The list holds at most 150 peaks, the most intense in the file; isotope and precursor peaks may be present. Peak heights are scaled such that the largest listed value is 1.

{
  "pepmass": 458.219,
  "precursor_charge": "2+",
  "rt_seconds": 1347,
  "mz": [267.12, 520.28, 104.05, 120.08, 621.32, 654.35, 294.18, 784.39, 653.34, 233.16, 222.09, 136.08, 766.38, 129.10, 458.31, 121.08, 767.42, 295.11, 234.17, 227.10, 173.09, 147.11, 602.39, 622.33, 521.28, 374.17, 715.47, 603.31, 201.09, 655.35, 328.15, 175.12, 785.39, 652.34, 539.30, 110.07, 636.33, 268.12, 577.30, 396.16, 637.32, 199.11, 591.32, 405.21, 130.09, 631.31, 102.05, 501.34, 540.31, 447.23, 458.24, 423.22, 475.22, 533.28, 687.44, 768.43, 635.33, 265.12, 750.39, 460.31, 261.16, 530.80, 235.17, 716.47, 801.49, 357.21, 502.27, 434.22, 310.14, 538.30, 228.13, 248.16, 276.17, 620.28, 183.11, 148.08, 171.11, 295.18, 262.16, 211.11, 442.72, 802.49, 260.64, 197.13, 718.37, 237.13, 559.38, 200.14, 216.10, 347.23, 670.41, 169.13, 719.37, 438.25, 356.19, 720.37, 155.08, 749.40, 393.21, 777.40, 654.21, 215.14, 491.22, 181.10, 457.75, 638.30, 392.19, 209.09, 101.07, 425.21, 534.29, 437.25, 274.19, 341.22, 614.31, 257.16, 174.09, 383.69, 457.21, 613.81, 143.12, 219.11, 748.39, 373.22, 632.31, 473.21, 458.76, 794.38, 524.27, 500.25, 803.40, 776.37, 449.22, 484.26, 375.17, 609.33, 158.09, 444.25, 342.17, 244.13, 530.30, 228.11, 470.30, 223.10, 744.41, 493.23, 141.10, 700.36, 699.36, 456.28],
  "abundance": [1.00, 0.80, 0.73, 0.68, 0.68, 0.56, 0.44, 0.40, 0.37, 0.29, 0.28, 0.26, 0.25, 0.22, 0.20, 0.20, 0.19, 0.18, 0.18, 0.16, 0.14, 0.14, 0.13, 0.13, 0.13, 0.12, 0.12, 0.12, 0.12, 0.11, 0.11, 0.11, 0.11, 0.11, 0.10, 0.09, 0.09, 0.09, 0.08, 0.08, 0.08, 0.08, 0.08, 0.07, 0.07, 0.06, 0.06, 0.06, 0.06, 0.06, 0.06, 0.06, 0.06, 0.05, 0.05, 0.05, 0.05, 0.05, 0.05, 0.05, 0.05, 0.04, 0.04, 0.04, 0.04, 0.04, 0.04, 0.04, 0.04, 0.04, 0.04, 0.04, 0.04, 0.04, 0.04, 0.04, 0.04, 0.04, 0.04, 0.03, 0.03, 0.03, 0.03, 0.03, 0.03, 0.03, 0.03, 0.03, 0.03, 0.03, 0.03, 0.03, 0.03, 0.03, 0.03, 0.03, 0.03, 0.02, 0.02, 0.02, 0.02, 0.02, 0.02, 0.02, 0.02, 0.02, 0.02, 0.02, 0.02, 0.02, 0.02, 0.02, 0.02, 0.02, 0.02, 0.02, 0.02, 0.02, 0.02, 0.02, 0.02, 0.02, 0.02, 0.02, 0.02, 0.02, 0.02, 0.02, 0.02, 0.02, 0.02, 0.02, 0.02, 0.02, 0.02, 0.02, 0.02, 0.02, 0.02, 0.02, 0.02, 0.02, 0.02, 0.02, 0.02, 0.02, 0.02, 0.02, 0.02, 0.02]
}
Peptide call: MYTPEFK
Certainty: 99%
PTMs: none
Formula: C43H62N8O12S
Theoretical neutral mass: 914.4208 Da
Intensity explained: 55%
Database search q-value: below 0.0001
Organism: Akkermansia muciniphila
Precursor neutral mass: 914.423 Da
Fragment annotation: 147.11 is y1, 294.18 is y2, 423.22 is y3, 520.28 is y4, 260.64 is y4 2+, 621.32 is y5, 784.39 is y6, 295.11 is b2, 396.16 is b3, 129.10 is y1-H2O, 130.09 is y1-NH3, 276.17 is y2-H2O, 405.21 is y3-H2O, 502.27 is y4-H2O, 603.31 is y5-H2O, 766.38 is y6-H2O, 383.69 is y6-H2O 2+, 267.12 is a2, 449.22 is precursor-H2O 2+, 171.11 is internal TP-CO, 181.10 is internal TP-H2O, 199.11 is internal TP, 209.09 is internal PE-H2O, 227.10 is internal PE, 237.13 is internal YT-CO, 265.12 is internal YT, 310.14 is internal TPE-H2O, 328.15 is internal TPE, 374.17 is internal PEF, 475.22 is internal TPEF, 491.22 is internal YTPE, 102.05 is immonium E, 104.05 is immonium M, 120.08 is immonium F, 136.08 is immonium Y, 228.11 is internal PE M+1, 268.12 is a2 M+1, 295.18 is y2 M+1, 521.28 is y4 M+1, 622.33 is y5 M+1, 785.39 is y6 M+1

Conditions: The sample is from Akkermansia muciniphila ATCC BAA-835. Experimental condition: strain: MucT (ATCC BAA-835); material: cells; medium: basal medium; treatment: vehicle control; time: 12 h. The sample was digested using trypsin. Spectra were acquired by HCD fragmentation; the instrument was Orbitrap Exploris 480.